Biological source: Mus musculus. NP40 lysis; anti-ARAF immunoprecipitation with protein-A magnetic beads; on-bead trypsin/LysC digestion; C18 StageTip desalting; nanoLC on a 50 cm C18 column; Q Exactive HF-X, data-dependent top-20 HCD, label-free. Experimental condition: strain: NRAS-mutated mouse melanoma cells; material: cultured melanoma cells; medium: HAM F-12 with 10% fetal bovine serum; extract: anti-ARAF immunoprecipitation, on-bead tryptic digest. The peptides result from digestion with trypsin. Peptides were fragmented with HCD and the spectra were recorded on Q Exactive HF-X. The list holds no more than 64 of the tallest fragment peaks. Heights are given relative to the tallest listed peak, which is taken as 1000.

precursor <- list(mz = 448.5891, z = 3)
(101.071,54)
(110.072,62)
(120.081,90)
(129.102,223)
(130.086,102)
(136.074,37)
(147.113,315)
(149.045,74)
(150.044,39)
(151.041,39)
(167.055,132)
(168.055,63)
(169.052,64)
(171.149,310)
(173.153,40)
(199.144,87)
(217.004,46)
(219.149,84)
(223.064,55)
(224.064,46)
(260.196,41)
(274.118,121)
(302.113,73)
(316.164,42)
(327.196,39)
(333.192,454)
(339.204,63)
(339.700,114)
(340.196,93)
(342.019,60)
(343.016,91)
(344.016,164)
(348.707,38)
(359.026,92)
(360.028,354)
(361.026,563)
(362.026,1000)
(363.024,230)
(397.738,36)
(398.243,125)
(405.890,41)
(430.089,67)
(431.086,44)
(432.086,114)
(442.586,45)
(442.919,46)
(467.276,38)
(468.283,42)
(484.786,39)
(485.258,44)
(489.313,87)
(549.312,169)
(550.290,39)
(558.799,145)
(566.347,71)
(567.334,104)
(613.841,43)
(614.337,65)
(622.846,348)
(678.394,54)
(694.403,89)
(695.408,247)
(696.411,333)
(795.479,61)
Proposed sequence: VFERVSHSVRK
Assignment confidence: almost certain, 99%
Also possible: none close
Formula: C59H98N20O16
Matched intensity: 21%
Bonds covered: 5 of 10
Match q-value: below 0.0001
From protein: Probable ATP-dependent RNA helicase DHX35 (Dhx35, A2ACQ1)
Species: Mus musculus
Measured neutral mass: 1342.745 Da
Residues whose order the peaks leave open: R4-H7, S8-R10
Fragment annotation: 110.072 = immonium H; 120.081 = immonium F; 129.102 = y1-H2O; 130.086 = y1-NH3; 147.113 = y1; 219.149 = a2; 397.738 = y7-H2O 2+; 442.586 = prec-H2O 3+; 442.919 = prec-H2O 3+ isotope; 484.786 = y8 2+; 489.313 = y4; 549.312 = y9 2+; 613.841 = y10-H2O 2+; 622.846 = y10 2+